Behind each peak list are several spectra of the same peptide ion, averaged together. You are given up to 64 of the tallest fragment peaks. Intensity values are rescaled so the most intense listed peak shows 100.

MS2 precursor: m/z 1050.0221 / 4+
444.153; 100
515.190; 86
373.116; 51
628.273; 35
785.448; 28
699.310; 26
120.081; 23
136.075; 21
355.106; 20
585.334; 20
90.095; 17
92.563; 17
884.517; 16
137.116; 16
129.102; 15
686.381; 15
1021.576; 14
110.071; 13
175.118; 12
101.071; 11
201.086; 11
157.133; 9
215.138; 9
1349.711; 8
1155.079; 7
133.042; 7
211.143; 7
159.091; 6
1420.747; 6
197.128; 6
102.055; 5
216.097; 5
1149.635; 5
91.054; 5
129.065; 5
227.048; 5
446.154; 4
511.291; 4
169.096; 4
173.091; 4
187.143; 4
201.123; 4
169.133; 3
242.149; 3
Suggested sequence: C[Pyro-carbamidomethyl]TQAALALAELC[Carbamidomethyl]YNTLLEEGEKAMLAAEQHVVTPALER
Match confidence: 0.90
Bond coverage: 14 of 37
Source protein: Glycerol dehydrogenase (gldA, P0A9S5)
Residues: 195-232
Order not shown by the fragments: C1-Q3, L8-L25, A27-E28, P34-E37
Ion assignments:
101.071,imm. Q
102.055,imm. E
110.071,imm. H
133.042,imm. C(cam)
136.075,imm. Y
169.096,internal PA
173.091,internal AE-CO
175.118,y1
187.143,internal TL-CO
197.128,internal TL-H2O
201.086,internal AE
201.123,internal VT
215.138,internal TL
216.097,internal NT
227.048,b2-H2O
355.106,b3-H2O
373.116,b3
444.153,b4
511.291,y9++
515.190,b5
585.334,y5
628.273,b6
686.381,y6
699.310,b7
785.448,y7
884.517,y8
1021.576,y9
1149.635,y10
1349.711,y12
1420.747,y13

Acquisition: Organism(s): Escherichia coli. Fragmentation technique: HCD.